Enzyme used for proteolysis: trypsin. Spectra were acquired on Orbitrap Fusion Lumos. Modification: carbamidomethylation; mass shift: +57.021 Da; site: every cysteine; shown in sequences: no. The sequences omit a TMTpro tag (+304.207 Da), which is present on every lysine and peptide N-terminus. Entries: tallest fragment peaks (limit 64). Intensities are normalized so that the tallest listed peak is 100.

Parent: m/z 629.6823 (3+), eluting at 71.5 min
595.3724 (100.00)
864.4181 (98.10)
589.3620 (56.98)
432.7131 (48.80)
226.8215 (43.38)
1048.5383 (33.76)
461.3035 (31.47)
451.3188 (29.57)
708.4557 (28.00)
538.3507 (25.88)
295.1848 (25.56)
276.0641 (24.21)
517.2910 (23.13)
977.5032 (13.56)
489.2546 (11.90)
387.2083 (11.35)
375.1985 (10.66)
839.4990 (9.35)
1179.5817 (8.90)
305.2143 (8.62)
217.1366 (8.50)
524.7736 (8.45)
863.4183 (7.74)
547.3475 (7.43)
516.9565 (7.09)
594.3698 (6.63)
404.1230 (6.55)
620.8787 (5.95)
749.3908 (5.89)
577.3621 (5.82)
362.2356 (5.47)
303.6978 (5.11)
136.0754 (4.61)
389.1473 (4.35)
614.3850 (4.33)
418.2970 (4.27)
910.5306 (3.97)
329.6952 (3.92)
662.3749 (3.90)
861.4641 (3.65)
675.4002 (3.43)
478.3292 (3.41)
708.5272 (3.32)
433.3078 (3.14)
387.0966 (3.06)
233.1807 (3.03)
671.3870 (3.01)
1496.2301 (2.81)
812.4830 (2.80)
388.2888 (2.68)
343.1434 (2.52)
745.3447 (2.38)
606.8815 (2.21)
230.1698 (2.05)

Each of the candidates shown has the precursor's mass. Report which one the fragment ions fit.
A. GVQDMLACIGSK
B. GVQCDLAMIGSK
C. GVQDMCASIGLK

Choice B (GVQCDLAMIGSK).

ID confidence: 99%
Fragment assignments:
  595.3724 y3
  864.4181 b5
  589.3620 b3
  1048.5383 b7
  461.3035 b2
  451.3188 y1
  708.4557 y4
  538.3507 y2
  276.0641 CD internal
  977.5032 b6
  839.4990 y5
  1179.5817 b8
  305.2143 intact tag
  404.1230 QCD internal
  749.3908 b4
  577.3621 y3-18
  362.2356 b1
  389.1473 CDL internal
  910.5306 y6
  433.3078 a2